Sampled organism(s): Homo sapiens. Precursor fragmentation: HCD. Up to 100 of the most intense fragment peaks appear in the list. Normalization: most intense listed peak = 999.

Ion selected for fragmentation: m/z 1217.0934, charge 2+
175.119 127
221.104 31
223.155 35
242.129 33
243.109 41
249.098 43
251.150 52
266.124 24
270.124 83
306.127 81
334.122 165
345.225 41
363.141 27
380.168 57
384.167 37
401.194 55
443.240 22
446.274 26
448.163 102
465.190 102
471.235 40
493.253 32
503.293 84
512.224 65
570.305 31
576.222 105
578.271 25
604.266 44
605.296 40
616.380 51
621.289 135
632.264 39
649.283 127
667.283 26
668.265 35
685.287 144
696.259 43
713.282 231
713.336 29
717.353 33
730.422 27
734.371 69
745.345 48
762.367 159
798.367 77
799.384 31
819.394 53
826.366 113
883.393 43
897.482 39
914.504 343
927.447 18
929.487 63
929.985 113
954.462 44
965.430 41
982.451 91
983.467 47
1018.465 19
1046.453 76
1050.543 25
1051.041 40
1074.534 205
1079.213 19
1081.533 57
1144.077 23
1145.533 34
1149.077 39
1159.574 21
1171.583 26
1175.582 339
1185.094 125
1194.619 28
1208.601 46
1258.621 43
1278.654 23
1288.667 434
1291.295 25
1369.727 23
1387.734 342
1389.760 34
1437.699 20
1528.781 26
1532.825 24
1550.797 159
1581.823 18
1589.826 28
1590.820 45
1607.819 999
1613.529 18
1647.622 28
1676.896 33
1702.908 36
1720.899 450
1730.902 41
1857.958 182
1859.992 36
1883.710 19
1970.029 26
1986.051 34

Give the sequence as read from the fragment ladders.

The precursor has m/z 1217.0934 and charge 2+, which gives a neutral mass of 2432.172 Da.

y ions: C-terminus first, starting mass water plus a proton (19.018):
y1 175.119: +156.101 = R
y3 345.225: +170.106 = a gap that fits A + V, or G + L/I (order open)
y4 446.274: +101.049 = T
y5 503.293: +57.019 = G
y6 616.380: +113.087 = L/I
y7 730.422: +114.042 = N
y9 914.504: +184.082 = a gap that fits P + S (order open)
y10 1074.534: +160.030 = C(+57.02)
y11 1175.582: +101.048 = T
y12 1288.667: +113.085 = L/I
y13 1387.734: +99.067 = V
y14 1550.797: +163.063 = Y
y15 1607.819: +57.022 = G
y16 1720.899: +113.080 = L/I
y17 1857.958: +137.059 = H
Going from the last y ion to the whole peptide (MH+): 575.22 = a gap (residues unknown)

b ladder (N-terminus first), start = proton (1.007):
b2 334.122: +333.115 = a gap that fits M(+15.99) + W (order open)
b3 448.163: +114.041 = N
b4 576.222: +128.059 = Q
b5 713.282: +137.060 = H
b6 826.366: +113.084 = L/I
b7 883.393: +57.027 = G
b8 1046.453: +163.060 = Y

So far the sequence reads <gap 333.115>NQHLGYVLTC[Carbamidomethyl]<gap 184.082>NLGT<gap 170.106>R, with masses in place of the unread parts. L is written for L/I.

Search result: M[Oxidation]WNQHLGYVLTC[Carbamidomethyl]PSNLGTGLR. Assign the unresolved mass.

M[Oxidation]W weighs 333.115, for the gap of 333.115.
PS weighs 184.085, for the gap of 184.082.
GL weighs 170.106, for the gap of 170.106.
Total: 2432.173 Da calculated, 2432.172 Da from the precursor.

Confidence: 99%
Peaks accounted for: 175.119 is y1; 223.155 is int HL-CO; 243.109 is int NQ; 251.150 is int HL; 266.124 is int QH; 270.124 is b2-CH4SO; 306.127 is a2; 334.122 is b2; 345.225 is y3; 380.168 is int NQH; 384.167 is b3-CH4SO; 446.274 is y4; 448.163 is b3; 471.235 is int HLGY; 493.253 is int NQHL; 503.293 is y5; 512.224 is b4-CH4SO; 576.222 is b4; 616.380 is y6; 621.289 is b10-NH3++; 649.283 is b5-CH4SO; 685.287 is a5; 696.259 is b5-NH3; 713.282 is b5; 730.422 is y7; 762.367 is b6-CH4SO; 798.367 is a6; 819.394 is b7-CH4SO; 826.366 is b6; 883.393 is b7; 897.482 is y9-NH3; 914.504 is y9; 929.487 is y17++; 929.985 is y17++ 13C; 982.451 is b8-CH4SO; 1046.453 is b8; 1050.543 is y19++; 1051.041 is y19++ 13C; 1074.534 is y10; 1175.582 is y11; 1185.094 is prec-CH4SO++; 1288.667 is y12; 1369.727 is y13-H2O; 1387.734 is y13; 1550.797 is y14; 1589.826 is y15-H2O; 1590.820 is y15-H2O 13C; 1607.819 is y15; 1702.908 is y16-H2O; 1720.899 is y16; 1857.958 is y17